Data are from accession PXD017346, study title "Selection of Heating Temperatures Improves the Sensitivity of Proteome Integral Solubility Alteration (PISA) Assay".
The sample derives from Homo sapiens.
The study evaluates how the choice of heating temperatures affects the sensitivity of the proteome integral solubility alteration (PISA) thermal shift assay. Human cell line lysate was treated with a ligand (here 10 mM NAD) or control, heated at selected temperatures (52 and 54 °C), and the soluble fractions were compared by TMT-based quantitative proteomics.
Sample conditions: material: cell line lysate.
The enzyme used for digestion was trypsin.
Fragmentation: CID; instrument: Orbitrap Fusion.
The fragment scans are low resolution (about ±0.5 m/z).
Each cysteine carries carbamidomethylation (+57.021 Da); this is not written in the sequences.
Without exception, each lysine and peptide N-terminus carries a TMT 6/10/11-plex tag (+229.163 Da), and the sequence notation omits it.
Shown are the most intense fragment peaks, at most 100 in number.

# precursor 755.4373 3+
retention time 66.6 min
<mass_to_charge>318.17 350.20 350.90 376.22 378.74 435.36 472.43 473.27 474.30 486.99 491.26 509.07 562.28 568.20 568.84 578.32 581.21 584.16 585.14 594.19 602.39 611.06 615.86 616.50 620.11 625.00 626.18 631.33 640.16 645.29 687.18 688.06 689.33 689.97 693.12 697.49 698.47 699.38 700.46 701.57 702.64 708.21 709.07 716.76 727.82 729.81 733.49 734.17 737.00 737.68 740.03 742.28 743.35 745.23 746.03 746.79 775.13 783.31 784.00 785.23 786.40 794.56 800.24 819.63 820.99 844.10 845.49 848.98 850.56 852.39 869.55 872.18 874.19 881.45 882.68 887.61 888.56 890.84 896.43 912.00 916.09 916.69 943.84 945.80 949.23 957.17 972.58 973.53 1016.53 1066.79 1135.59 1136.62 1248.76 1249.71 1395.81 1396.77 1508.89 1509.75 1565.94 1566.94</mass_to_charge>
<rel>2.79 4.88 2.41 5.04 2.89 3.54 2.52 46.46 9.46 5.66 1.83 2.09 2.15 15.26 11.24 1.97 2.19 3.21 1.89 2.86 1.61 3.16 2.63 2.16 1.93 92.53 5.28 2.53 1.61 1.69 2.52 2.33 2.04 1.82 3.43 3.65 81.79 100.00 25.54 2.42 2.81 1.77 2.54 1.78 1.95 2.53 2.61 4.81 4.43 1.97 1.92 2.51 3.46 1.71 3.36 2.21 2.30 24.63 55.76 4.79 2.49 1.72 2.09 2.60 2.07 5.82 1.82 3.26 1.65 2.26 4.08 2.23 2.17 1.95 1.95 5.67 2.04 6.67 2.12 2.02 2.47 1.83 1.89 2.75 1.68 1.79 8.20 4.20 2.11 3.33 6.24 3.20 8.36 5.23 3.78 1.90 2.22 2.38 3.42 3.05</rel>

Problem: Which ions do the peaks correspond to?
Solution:
376.22 y1 +K
473.27 y2 +P
699.38 y4 +PE
350.20 y4++
869.55 y6 +LG
1016.53 y7 +F
972.58 b8
1135.59 b9 +Y
568.20 b9++
1248.76 b10 +I
625.00 b10++
1395.81 b11 +F
698.47 b11++
1508.89 b12 +L
1565.94 b13 +G
783.31 b13++
896.43 b15++ +PE
615.86 b10-H2O++
474.30 y2 iso1
700.46 y4 iso1
973.53 b8 iso1
1136.62 b9 iso1
1249.71 b10 iso1
1396.77 b11 iso1
1509.75 b12 iso1
1566.94 b13 iso1

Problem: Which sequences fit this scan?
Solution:
* STGGILDVYIFLGPEPK	99%

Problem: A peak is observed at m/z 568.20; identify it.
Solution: m/z: 568.20 | Ion: b9++ | Description: the first 9 residues (STGGILDVY), charge 2+